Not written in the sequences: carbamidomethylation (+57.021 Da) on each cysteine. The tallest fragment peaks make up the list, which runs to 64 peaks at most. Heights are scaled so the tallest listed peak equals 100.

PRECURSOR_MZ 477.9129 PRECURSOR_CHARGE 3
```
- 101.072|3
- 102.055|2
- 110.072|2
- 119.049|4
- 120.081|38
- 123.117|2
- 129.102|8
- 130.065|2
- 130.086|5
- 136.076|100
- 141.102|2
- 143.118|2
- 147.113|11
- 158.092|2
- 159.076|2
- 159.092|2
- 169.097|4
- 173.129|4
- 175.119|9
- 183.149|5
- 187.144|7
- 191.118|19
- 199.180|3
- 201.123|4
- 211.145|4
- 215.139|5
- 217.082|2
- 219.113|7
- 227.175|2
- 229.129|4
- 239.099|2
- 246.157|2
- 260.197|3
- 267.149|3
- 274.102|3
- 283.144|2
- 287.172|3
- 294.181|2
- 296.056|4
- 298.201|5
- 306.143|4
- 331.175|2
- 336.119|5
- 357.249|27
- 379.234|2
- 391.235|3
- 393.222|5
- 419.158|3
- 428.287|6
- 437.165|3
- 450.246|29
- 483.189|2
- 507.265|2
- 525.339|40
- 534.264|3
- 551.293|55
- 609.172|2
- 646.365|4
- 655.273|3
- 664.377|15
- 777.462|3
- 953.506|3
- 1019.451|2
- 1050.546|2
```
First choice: AFYGDTLITGFAR
Confidence: almost certain, 99%
Alternatives: -
Formula: C67H98N16O19 | Error: -1.8 ppm | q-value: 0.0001 | Source protein: Methylcrotonoyl-CoA carboxylase beta chain, mitochondrial (mccc2, Q6NWI5) | Position in protein: 352-364 | Observed mass: 1430.717 Da
Peak assignments: 136.076 imm Y, 551.293 y5, 120.081 imm F, 450.246 y4, 191.118 a2, 664.377 y6, 175.119 y1, 219.113 b2, 187.144 int(TL-CO), 393.222 y3, 336.119 int(YGD), 215.139 int(TL), 646.365 y6-H2O, 229.129 y2-NH3, 306.143 int(TGF), 274.102 int(GDT), 437.165 int(YGDT), 199.180 int(LI-CO), 777.462 y7, 655.273 b6, 534.264 y5-NH3, 159.076 int(TG), 246.157 y2, 217.082 int(DT), 158.092 y1-NH3, 227.175 int(LI), 483.189 int(FYGD)

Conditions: The sample originates from Danio rerio. The study tests how loss of Opa1, the gene behind autosomal optic atrophy, affects mitochondrial proteins in vivo, using zebrafish opa1 crispant larvae. Heads of opa1 crispant and buffer-injected control larvae at about 123 hours post fertilisation were compared by label-free proteomics. Sample details: material: larval heads. Proteins were proteolysed with trypsin. Spectrometer: Q Exactive. Multiply charged fragments may be listed at their singly charged m/z, since the data were charge-deconvoluted.